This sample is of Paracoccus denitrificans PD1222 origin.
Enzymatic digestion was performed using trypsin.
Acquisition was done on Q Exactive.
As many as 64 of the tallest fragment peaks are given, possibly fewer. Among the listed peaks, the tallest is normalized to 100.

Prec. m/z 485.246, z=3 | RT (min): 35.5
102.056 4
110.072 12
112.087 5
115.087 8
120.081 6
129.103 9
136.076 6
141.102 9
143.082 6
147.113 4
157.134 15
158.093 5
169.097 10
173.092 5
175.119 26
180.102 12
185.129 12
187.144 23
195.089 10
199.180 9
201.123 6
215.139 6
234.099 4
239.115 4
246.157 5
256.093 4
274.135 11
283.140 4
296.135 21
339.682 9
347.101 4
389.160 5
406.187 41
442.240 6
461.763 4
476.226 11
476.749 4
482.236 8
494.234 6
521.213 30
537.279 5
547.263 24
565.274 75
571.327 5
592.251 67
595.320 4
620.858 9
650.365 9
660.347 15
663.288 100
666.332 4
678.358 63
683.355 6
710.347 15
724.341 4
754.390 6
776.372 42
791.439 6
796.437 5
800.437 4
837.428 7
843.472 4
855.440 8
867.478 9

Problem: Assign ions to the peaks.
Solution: 175.119 = y1+ +R, 246.157 = y2+ +A, 406.187 = y3+ +C(cam), 521.213 = y4+ +D, 592.251 = y5+ +A, 663.288 = y6+ +A, 776.372 = y7+ +L, 195.089 = b2+ +HG, 296.135 = b3+ +T, 494.234 = b5+ +PT, 565.274 = b6+ +A, 283.140 = b6++, 678.358 = b7+ +I, 339.682 = b7++, 791.439 = b8+ +L, 158.093 = y1-NH3+, 389.160 = y3-NH3+, 476.226 = b5-H2O+, 547.263 = b6-H2O+, 274.135 = b6-H2O++, 660.347 = b7-H2O+, 537.279 = a6+, 650.365 = a7+, 115.087 = internal AA-CO, 143.082 = internal AA, 157.134 = internal AI-CO, 173.092 = internal TA, 185.129 = internal AI, 347.101 = internal ADC(cam), 110.072 = immonium H, 112.087 = immonium R-NH3

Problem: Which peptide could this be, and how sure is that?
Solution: HGTPTAILAADC(cam)AR
Probability: 0.99

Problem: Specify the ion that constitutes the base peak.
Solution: You are looking at y6+ at m/z 663.288, which corresponds to the last 6 residues (AADCAR), charge 1+.